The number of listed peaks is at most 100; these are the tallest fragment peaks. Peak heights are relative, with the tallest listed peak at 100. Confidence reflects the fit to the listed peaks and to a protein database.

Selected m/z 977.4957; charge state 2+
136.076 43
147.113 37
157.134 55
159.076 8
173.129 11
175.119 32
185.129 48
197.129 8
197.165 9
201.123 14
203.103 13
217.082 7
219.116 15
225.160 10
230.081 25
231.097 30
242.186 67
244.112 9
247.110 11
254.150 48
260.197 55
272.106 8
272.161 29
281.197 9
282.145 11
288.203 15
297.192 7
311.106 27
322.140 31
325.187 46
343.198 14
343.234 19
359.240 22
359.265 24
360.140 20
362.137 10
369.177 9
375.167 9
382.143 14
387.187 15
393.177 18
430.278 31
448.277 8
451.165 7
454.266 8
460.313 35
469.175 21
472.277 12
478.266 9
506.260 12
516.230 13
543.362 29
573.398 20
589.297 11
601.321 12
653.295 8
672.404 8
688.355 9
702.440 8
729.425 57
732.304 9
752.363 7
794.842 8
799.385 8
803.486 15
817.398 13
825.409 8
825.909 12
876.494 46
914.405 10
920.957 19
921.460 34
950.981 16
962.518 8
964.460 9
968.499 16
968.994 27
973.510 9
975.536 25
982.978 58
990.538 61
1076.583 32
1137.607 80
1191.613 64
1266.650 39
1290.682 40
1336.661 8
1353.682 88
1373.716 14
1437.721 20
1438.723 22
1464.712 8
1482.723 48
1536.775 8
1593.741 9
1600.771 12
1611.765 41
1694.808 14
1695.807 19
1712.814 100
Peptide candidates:
1) LKTEESEFNFGEIAALR	medium
Observed mass: 1952.977 Da
Fragment annotation:
IA-CO internal	157.134
y1	175.119
IA internal	185.129
TE-CO internal	203.103
ES internal	217.082
b2-NH3	225.160
TE internal	231.097
b2	242.186
y2	288.203
b3	343.234
y3	359.240
TEE internal	360.140
y4	430.278
b4-H2O	454.266
b4	472.277
y5	543.362
b5	601.321
y6	672.404
b6	688.355
y7	729.425
b7-H2O	799.385
b7	817.398
y8	876.494
y16++	920.957
y16++ isotope	921.460
b8	964.460
parent-H2O++	968.499
parent-NH3++	968.994
y9-NH3	973.510
y9	990.538
y10	1137.607
y11	1266.650
y12-NH3	1336.661
y12	1353.682
y13-H2O	1464.712
y13	1482.723
y14-H2O	1593.741
y14	1611.765
y15-H2O	1694.808
y15-H2O isotope	1695.807
y15	1712.814

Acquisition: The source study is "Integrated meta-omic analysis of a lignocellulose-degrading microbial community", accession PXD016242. Sample conditions: organism: SEM1b microbial consortium (Ruminiclostridium thermocellum, Coprothermobacter proteolyticus, Methanothermobacter thermautotrophicus and others); material: cells from culture; medium: spruce cellulose medium; time: 13 h. The peptides come from proteins digested with trypsin. Instrument: Q Exactive (fragmentation by HCD).